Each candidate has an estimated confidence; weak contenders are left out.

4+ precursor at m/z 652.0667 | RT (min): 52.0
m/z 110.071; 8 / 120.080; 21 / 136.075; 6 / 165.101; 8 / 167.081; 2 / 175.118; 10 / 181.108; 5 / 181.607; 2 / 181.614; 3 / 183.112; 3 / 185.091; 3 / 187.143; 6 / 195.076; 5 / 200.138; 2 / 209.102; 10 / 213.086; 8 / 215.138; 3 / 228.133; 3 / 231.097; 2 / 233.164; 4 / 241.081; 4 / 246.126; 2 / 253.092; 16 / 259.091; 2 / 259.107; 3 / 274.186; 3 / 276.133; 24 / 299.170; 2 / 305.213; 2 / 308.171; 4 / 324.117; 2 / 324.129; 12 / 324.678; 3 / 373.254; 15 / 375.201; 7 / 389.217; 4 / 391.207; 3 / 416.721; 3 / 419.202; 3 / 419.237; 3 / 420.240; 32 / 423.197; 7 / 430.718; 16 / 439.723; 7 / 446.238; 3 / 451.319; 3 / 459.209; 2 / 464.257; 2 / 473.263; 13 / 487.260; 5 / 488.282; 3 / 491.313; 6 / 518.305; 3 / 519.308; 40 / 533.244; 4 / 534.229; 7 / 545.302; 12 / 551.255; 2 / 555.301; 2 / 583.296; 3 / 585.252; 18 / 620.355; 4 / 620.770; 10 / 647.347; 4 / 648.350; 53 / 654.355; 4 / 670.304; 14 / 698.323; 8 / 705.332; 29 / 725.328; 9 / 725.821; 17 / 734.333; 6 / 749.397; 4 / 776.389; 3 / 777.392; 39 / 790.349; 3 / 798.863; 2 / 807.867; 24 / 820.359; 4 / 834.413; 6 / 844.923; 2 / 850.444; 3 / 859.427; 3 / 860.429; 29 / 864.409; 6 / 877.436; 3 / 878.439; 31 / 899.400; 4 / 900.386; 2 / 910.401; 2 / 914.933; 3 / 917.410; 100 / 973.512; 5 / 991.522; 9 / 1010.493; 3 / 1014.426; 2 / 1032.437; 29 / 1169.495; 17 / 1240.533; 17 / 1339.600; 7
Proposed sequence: (tmtpro)-DVEETLFQVAHDPDC(cam)GDVVR (prob. 0.99)
Molecular formula: C105[13C]7H174N28[15N]2O39S; Intensity explained: 83%
Annotated peaks:
175.118 y1+ +R
274.186 y2+ +V
373.254 y3+ +V
488.282 y4+ +D
545.302 y5+ +G
705.332 y6+ +C(cam)
820.359 y7+ +D
917.410 y8+ +P
459.209 y8++
1032.437 y9+ +D
1169.495 y10+ +H
585.252 y10++
1240.533 y11+ +A
620.770 y11++
1339.600 y12+ +V
670.304 y12++
734.333 y13++ +Q
807.867 y14++ +F
864.409 y15++ +L
914.933 y16++ +T
420.240 b1+ +(tmtpro)-D
519.308 b2+ +V
648.350 b3+ +E
777.392 b4+ +E
878.439 b5+ +T
991.522 b6+ +L
844.923 b12++
899.400 y8-H2O+
900.386 y8-NH3+
1014.426 y9-H2O+
725.328 y13-H2O++
725.821 y13-NH3++
798.863 y14-H2O++
860.429 b5-H2O+
973.512 b6-H2O+
491.313 a2+
620.355 a3+
749.397 a4+
850.444 a5+
181.108 int(AH-CO)
185.091 int(DP-CO)
187.143 int(TL-CO)
200.138 int(QV-CO)
209.102 int(AH)
213.086 int(DP)
215.138 int(TL)
228.133 int(QV)
231.097 int(ET)
241.081 int(EE-H2O)
253.092 int(HD)
259.091 int(EE)
276.133 int(FQ)
299.170 int(QVA)
308.171 int(VAH)
324.129 int(AHD)
375.201 int(FQV)
389.217 int(LFQ)
423.197 int(VAHD)
446.238 int(FQVA)
110.071 Imm-H
120.080 Imm-F
305.213 cleaved tag

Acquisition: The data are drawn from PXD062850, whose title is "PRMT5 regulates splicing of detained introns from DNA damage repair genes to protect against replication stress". Organism(s): Homo sapiens. Conditions of this sample: material: Merkel cell carcinoma cells. Proteolytic enzyme: trypsin. MS2 spectra: HCD, acquired on Orbitrap Eclipse.